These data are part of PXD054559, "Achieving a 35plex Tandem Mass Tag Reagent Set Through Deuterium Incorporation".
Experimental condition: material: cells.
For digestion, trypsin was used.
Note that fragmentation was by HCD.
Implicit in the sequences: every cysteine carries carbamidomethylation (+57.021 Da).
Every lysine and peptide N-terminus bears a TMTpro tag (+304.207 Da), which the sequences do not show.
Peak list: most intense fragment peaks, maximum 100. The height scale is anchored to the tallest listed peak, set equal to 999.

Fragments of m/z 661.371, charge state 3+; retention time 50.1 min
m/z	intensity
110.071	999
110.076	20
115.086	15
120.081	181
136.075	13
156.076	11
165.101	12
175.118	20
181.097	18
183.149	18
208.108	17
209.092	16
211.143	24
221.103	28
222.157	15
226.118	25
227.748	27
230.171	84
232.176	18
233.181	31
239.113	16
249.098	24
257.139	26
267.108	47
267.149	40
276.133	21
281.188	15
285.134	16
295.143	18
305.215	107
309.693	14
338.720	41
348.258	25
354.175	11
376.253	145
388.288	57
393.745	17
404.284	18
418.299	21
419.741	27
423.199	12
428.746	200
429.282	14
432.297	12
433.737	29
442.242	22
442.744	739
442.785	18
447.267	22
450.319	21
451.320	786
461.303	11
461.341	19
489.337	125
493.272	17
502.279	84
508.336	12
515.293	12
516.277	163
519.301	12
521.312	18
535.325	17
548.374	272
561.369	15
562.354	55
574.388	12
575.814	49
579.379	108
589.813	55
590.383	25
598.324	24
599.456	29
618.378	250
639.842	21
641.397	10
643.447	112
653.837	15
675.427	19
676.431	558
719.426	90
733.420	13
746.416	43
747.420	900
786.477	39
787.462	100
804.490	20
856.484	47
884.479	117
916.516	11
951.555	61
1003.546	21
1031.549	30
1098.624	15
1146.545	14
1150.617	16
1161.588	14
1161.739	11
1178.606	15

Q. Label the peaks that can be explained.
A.
451.320	y_1+ +K
579.379	y_2+ +Q
676.431	y_3+ +P
338.720	y_3++
804.490	y_4+ +Q
951.555	y_5+ +F
1098.624	y_6+ +F
376.253	b_1+ +A
489.337	b_2+ +I
618.378	b_3+ +E
747.420	b_4+ +E
884.479	b_5+ +H
442.744	b_5++
1031.549	b_6+ +F
516.277	b_6++
1178.606	b_7+ +F
589.813	b_7++
653.837	b_8++ +Q
561.369	y_2-H2O+
562.354	y_2-NH3+
786.477	y_4-H2O+
787.462	y_4-NH3+
433.737	b_5-H2O++
348.258	a_1+
461.341	a_2+
590.383	a_3+
719.426	a_4+
856.484	a_5+
1150.617	a_7+
226.118	QP internal
239.113	EH-CO internal
249.098	EH-H2O internal
257.139	HF-CO internal
267.108	EH internal
267.149	FF-CO internal
276.133	FQ internal
285.134	HF internal
295.143	FF internal
354.175	QPQ internal
423.199	FFQ internal
110.071	Imm-H
120.081	Imm-F
305.215	cleaved tag

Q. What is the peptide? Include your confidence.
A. AIEEHFFQPQK (confidence 99%)

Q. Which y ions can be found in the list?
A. y1, y2, y3, y4, y5 and y6.